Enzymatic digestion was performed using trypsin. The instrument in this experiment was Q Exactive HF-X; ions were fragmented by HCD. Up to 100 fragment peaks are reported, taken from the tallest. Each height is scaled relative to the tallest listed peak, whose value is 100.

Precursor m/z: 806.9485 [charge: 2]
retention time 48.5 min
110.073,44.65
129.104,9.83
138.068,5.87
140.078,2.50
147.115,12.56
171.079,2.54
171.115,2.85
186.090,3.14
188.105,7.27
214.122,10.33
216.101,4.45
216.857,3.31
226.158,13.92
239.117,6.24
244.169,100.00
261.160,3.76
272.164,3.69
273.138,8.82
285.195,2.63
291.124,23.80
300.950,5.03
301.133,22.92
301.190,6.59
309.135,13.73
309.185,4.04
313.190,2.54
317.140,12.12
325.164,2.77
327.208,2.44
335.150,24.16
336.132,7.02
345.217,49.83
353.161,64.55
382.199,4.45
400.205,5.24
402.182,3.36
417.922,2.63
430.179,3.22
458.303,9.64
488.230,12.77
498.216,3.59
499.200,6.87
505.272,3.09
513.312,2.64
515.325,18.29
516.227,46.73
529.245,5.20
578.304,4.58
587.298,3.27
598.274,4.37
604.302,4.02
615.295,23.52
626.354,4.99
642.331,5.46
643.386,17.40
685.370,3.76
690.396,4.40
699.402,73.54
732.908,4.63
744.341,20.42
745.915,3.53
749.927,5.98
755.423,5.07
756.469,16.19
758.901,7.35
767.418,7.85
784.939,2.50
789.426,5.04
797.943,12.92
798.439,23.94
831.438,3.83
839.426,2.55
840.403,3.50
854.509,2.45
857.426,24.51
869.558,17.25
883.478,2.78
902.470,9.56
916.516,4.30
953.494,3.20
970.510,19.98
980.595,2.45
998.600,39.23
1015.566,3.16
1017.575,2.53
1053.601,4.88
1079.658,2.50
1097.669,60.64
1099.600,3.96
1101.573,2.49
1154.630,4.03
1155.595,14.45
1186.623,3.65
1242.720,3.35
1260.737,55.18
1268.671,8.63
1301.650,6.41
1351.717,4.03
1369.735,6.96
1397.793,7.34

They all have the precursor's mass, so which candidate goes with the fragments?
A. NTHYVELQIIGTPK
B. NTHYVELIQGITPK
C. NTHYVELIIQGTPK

B. Matching b and y ions: 21 for A, 26 for B and 22 for C.

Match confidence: confident
Annotation:
ion	m/z
immonium H	110.07
y1-H2O	129.10
y1	147.12
internal GI	171.12
internal QG	186.09
a2	188.11
b2	216.10
y2-H2O	226.16
internal TH	239.12
y2	244.17
internal GIT	272.16
internal HY-CO	273.14
internal HY	301.13
a3	325.16
y3-H2O	327.21
b3-H2O	335.15
b3-NH3	336.13
y3	345.22
b3	353.16
internal HYV	400.21
internal THY	402.18
y4	458.30
a4	488.23
b4-H2O	498.22
b4-NH3	499.20
internal YVEL	505.27
y5	515.33
b4	516.23
internal HYVE	529.25
b10^2+	578.30
a5	587.30
b5-NH3	598.27
b5	615.30
y6-NH3	626.35
y6	643.39
b12^2+	685.37
y12-H2O^2+	690.40
y12^2+	699.40
b6	744.34
y13^2+	749.93
y7	756.47
prec-H2O^2+	797.94
prec-NH3^2+	798.44
b7-NH3	840.40
b7	857.43
y8	869.56
b8	970.51
y9-H2O	980.60
y9	998.60
y10-H2O	1079.66
y10	1097.67
b10	1155.60
y11-H2O	1242.72
y11	1260.74
b11	1268.67
b12-H2O	1351.72
b12	1369.74
y12	1397.79
Likely interfering peptide: GGVVDGNIANLDDINK (2+, m/z 807.42): b3 214.12, y2 261.16, b4 313.19, y5 604.30, y8 902.47, y11 1186.62, y12 1301.65